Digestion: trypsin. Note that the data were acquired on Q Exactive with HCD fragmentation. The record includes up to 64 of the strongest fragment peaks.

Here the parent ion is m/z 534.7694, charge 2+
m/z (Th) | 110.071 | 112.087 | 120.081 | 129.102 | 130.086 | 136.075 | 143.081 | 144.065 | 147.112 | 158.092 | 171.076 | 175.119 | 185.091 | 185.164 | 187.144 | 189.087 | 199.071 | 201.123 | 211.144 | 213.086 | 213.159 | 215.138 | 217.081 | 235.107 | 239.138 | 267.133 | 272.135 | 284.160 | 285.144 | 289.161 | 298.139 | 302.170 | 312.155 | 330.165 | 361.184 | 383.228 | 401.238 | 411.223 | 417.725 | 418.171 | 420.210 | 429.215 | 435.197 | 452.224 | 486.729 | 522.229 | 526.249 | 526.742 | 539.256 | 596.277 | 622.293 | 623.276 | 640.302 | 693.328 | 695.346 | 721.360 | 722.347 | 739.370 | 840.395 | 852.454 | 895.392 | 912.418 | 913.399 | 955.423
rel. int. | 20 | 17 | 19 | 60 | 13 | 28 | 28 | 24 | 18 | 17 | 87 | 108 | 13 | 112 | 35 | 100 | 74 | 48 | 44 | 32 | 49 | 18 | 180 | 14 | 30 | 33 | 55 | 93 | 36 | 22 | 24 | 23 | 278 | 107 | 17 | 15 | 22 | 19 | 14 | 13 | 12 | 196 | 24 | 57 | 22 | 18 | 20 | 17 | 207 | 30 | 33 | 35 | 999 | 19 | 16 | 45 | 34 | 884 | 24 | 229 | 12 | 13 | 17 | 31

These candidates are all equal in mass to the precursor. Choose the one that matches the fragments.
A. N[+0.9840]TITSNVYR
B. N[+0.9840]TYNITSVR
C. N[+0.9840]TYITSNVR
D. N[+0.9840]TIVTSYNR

The peptide is N[+0.9840]TIVTSYNR (D). The number of matched b and y ions is 5 for A, 3 for B, 3 for C and 9 for D.

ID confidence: 98%
Peak assignments:
- 112.087: immonium R-NH3
- 136.075: immonium Y
- 158.092: y1-NH3
- 175.119: y1
- 185.164: int IV-CO
- 187.144: int TI-CO
- 189.087: a2
- 199.071: b2-H2O
- 201.123: int VT
- 213.159: int IV
- 215.138: int TI
- 217.081: b2
- 272.135: y2-NH3
- 289.161: y2
- 302.170: a3
- 312.155: b3-H2O
- 330.165: b3
- 361.184: y6-H2O++
- 401.238: int IVTS
- 411.223: b4-H2O
- 417.725: y7-H2O++
- 435.197: y3-NH3
- 452.224: y3
- 522.229: y4-NH3
- 526.249: parent-NH3++
- 539.256: y4
- 622.293: y5-H2O
- 623.276: y5-NH3
- 640.302: y5
- 721.360: y6-H2O
- 722.347: y6-NH3
- 739.370: y6
- 852.454: y7